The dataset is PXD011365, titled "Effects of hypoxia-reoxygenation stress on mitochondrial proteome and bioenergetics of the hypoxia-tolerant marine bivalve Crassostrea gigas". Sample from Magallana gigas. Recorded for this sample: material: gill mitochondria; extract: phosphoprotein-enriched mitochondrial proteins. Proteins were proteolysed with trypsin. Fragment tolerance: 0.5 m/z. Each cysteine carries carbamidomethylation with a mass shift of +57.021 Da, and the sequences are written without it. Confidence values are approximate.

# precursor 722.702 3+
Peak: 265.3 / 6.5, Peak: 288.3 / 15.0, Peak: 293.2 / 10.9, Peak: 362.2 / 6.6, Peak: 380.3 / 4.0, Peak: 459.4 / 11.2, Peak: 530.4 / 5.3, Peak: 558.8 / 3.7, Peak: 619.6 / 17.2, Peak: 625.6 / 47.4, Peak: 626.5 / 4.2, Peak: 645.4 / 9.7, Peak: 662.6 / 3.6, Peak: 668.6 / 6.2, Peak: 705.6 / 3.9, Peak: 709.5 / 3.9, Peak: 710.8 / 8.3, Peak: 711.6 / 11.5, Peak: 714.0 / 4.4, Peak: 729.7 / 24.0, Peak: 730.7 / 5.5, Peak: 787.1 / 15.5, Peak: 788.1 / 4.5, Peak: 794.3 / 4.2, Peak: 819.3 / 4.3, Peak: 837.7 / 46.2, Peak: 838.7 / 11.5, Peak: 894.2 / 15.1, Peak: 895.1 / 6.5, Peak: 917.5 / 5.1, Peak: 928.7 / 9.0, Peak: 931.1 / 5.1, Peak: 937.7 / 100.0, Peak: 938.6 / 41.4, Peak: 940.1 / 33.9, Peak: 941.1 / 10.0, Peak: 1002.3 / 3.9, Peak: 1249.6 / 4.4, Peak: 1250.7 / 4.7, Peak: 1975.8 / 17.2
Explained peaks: 288.3 [y2 +IR]; 530.4 [y4 +LE]; 645.4 [y5 +D]; 917.5 [y8 +SGK]; 459.4 [y8^2+]; 729.7 [y13^2+]; 787.1 [y14^2+ +D]; 837.7 [y15^2+ +T]; 894.2 [y16^2+ +L]; 937.7 [y17^2+ +S]; 1002.3 [y18^2+ +E]; 668.6 [y18^3+]; 293.2 [b2 +YE]; 380.3 [b3 +S]; 709.5 [b6 +LTD]; 1249.6 [b11]; 819.3 [b15^2+]; 940.1 [b17^2+ +LE]; 928.7 [y17-18^2+]; 619.6 [y17-18^3+]; 362.2 [b3-18]; 931.1 [b17-18^2+]; 265.3 [a2]; 625.6 [b11^2+ or y17^3+]
Top candidate: YESLTDPSKLDSGKDLEIR
ID confidence: 99%
Modifications: none
Formula: C93H152N24O35
Cleavages seen: 10 of 18
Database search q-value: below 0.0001
Observed mass: 2165.084 Da